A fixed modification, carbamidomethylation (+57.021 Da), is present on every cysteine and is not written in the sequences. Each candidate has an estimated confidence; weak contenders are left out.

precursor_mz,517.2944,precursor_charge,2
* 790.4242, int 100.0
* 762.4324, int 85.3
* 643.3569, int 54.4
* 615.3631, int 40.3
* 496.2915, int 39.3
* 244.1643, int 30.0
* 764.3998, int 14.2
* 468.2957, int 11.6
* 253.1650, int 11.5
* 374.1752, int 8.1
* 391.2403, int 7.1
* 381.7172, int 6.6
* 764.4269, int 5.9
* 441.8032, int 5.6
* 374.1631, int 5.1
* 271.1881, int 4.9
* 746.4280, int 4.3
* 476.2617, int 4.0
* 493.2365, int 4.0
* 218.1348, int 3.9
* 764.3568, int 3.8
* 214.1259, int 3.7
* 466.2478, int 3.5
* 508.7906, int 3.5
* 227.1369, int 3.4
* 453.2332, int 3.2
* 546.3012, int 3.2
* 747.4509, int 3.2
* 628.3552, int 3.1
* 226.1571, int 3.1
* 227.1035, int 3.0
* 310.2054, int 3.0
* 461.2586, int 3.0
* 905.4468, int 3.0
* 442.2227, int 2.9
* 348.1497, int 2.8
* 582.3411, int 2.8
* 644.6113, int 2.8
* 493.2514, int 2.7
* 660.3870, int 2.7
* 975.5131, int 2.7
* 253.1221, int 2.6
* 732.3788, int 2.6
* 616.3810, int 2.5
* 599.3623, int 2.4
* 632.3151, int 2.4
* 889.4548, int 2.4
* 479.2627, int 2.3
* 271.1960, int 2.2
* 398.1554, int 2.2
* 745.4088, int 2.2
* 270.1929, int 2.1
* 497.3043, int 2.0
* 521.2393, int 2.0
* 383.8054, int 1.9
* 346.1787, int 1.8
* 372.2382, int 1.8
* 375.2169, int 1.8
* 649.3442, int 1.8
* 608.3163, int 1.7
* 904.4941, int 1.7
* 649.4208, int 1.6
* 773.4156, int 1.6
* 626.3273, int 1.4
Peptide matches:
  LRPEFFPK	high
Chemical formula: C51H76N12O11 | Monoisotopic mass: 1032.5757 Da | Precursor error: -1.4 ppm | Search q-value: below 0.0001 | Organism: Caulobacter vibrioides | Observed mass: 1032.574 Da
Interpreted peaks: 244.1643 is y2 | 391.2403 is y3 | 764.3998 is y6 | 270.1929 is b2 | 496.2915 is b4 | 643.3569 is b5 | 790.4242 is b6 | 226.1571 is y2-H2O | 227.1369 is y2-NH3 | 649.3442 is y5-H2O | 253.1650 is b2-NH3 | 479.2627 is b4-NH3 | 626.3273 is b5-NH3 | 468.2957 is a4 | 615.3631 is a5 | 762.4324 is a6 | 227.1035 is int PE | 521.2393 is int PEFF

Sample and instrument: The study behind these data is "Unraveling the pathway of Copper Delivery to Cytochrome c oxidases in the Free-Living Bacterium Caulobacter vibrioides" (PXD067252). The sample was prepared from Caulobacter vibrioides NA1000. Sample conditions: strain: NA1000; material: whole cells. The peptides come from proteins digested with trypsin. The peptides were measured on timsTOF Pro.